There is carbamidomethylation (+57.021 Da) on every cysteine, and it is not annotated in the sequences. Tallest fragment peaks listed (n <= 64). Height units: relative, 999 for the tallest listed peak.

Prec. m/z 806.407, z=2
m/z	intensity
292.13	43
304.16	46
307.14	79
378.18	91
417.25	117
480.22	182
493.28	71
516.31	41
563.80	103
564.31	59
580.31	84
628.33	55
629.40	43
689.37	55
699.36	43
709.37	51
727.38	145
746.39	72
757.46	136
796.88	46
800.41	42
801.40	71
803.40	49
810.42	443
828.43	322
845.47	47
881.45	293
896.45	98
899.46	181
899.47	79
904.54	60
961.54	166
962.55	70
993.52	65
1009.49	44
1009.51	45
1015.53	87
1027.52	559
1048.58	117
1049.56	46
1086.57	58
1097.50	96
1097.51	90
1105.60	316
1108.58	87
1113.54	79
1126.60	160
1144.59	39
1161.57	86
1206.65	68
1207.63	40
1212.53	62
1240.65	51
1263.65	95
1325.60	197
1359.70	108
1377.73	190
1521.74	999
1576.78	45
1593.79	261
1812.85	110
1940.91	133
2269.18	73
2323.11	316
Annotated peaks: [(292.13, "b3"), (304.16, "y2"), (417.25, "y3"), (516.31, "y4"), (629.40, "y5"), (689.37, "y15++"), (757.46, "y7"), (904.54, "y8"), (961.54, "y9"), (1048.58, "y10"), (1105.60, "y11"), (1206.65, "y12"), (1263.65, "y13"), (1359.70, "y15-H2O"), (1377.73, "y15")]
Proposed peptides:
* SFGGGTGSGFGALVLER: 0.99
Molecular formula: C71H110N20O23
Cleavages seen: 13 of 16
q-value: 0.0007
From protein: Tubulin alpha chain (SMACR_04628, A0A8S9A4Y9)
Neutral mass: 1610.799 Da
Cleavage: one end was not made by the enzyme
Residues the ladder does not order: S1-F2, G11-A12, E16-R17

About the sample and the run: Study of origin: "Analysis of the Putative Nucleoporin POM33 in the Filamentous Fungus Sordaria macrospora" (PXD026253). The sample comes from Sordaria macrospora. Sample details: material: mycelium; medium: biomalt maize medium (BMM), liquid; time: 3 days growth; extract: anti-TagRFP-T pulldown, in-gel tryptic digest. Peptides were generated by digestion with trypsin. Run on Q Exactive HF. Fragments with a clear isotope pattern were recalculated as singly charged ions.